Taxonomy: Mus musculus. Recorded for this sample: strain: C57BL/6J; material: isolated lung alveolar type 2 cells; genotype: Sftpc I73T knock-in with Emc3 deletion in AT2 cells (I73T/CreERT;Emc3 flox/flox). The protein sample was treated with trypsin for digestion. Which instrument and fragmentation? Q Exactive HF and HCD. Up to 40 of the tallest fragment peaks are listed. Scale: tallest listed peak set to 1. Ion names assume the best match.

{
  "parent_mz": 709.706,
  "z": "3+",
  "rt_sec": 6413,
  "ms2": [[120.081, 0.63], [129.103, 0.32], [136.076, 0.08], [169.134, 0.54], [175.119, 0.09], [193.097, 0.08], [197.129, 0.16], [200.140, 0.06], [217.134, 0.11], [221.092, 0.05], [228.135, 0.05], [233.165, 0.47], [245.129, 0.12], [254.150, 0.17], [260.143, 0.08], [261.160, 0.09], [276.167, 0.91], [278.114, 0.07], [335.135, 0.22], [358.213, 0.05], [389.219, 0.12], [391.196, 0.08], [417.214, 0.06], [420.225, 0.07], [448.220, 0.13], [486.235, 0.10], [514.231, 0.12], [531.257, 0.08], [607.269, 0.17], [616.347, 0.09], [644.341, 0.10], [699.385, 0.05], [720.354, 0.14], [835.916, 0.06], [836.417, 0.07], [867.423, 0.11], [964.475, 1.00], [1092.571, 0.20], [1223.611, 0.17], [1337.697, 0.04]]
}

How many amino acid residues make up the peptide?
Number of residues: 18.

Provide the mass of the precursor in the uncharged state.
Using (m/z − 1.00728) × 3, the mass is 2126.096 Da.

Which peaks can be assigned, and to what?
  175.119 y1 +R
  276.167 y2 +T
  391.196 y3 +D
  607.269 y5 +SE
  720.354 y6 +L
  867.423 y7 +F
  964.475 y8 +P
  1092.571 y9 +K
  1223.611 y10 +M
  835.916 y14++
  261.160 b2 +LF
  358.213 b3 +P
  233.165 a2
  169.134 internal-PV-CO
  193.097 internal-GY-CO
  197.129 internal-PV
  200.140 internal-NL-CO
  217.134 internal-FP-CO
  221.092 internal-GY
  228.135 internal-NL
  245.129 internal-FP
  254.150 internal-PVG
  260.143 internal-MK
  278.114 internal-YN
  335.135 internal-GYN
  417.214 internal-PVGY
  448.220 internal-GYNL
  531.257 internal-PVGYN
  644.341 internal-PVGYNL
  120.081 imm(F)
  136.076 imm(Y)
  836.417 y14++ iso1

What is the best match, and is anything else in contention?
LFPVGYNLMKPFLSEDTR
Assignment confidence: very strong, 99%
Alternatives: -

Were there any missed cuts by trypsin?
None present.

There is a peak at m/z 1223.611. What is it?
m/z 1223.611: y10, the last 10 residues (MKPFLSEDTR), charge 1+.

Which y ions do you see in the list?
y1, y2, y3, y5, y6, y7, y8, y9, y10 and y14.

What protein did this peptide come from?
SEC14-like 3 (S. cerevisiae) (Sec14l3, Q5SQ27), residues 197 to 214.